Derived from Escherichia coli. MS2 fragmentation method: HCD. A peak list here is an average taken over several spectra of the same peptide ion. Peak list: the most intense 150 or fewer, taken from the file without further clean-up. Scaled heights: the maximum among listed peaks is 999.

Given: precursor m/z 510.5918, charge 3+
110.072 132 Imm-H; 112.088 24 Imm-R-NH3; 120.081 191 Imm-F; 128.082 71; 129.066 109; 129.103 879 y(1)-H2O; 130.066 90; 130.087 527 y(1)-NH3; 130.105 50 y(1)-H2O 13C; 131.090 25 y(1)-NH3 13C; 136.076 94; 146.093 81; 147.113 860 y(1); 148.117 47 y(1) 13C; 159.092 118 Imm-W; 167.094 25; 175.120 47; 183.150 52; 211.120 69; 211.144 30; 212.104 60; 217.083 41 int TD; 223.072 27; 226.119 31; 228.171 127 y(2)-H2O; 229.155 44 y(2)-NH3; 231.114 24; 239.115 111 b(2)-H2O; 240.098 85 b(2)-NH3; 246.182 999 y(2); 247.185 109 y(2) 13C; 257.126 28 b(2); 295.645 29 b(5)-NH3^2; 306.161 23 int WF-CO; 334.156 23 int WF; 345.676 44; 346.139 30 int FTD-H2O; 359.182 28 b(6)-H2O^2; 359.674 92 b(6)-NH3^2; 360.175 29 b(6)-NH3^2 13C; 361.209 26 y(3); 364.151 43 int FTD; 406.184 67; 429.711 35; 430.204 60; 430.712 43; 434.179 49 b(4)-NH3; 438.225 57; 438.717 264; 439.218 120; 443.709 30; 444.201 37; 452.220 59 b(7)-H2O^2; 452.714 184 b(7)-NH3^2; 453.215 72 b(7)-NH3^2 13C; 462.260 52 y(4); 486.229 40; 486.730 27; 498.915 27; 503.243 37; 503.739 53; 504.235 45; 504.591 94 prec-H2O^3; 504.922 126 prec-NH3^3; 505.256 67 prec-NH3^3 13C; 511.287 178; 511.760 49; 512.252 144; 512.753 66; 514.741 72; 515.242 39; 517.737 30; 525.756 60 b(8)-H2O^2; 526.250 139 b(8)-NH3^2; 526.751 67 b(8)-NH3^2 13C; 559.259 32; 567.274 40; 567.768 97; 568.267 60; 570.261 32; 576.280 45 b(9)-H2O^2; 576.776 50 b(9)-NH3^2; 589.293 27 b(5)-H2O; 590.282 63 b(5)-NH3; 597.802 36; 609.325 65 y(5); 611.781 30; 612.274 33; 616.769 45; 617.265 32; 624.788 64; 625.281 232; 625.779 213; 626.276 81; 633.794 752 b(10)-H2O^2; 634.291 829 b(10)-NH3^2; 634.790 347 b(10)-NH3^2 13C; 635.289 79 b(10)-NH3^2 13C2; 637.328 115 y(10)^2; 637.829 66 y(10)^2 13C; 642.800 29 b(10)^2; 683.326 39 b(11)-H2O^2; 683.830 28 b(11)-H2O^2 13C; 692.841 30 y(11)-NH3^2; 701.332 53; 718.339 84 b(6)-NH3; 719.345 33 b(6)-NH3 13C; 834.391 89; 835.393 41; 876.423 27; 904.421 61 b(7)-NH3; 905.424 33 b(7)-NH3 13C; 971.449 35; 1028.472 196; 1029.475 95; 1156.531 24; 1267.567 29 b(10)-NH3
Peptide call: QQGHRQWFTDVK (99%)
Modifications: none; Chemical formula: C68H100N22O19; Monoisotopic mass: 1528.7535 Da; Cleavages seen: 6 of 11; From protein: Large ribosomal subunit protein bL21 (rplU, P0AG48); Residues: 86-97